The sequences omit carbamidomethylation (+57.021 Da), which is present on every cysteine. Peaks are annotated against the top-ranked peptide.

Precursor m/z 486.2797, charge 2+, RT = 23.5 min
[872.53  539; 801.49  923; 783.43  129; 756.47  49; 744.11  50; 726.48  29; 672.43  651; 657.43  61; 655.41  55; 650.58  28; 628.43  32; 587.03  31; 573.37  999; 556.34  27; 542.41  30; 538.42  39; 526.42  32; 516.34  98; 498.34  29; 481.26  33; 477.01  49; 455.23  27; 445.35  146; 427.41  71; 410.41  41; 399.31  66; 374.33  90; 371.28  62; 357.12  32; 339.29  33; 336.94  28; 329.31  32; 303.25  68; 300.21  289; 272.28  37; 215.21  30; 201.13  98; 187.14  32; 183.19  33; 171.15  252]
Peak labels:
303.25,y3
374.33,y4
445.35,y5
516.34,y6
573.37,y7
672.43,y8
336.94,y8++
801.49,y9
872.53,y10
171.15,b2
300.21,b3
399.31,b4
726.48,b9
498.34,y6-H2O
556.34,y7-NH3
655.41,y8-NH3
783.43,y9-H2O
272.28,a3
371.28,a4
Best candidate: VAEVGAAAGVK - 0.99
PTMs: none
Formula: C42H74N12O14
Precursor error: +0.1 ppm
Intensity explained: 84%
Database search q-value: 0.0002
Measured neutral mass: 970.545 Da

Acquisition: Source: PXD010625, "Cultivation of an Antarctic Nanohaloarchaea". The sample: run type: fraction series; organism: Candidatus Nanohaloarchaeum antarcticus with Halorubrum lacusprofundi (enrichment co-culture); material: cells (whole cell protein extract); extract: SDS-PAGE gel slice, in-gel trypsin digest; fraction: gel slice 52-95 kDa. Protein cleavage by trypsin. Instrument for these spectra: Orbitrap Fusion Lumos. Fragments were measured at unit resolution, so match them within 0.5 m/z.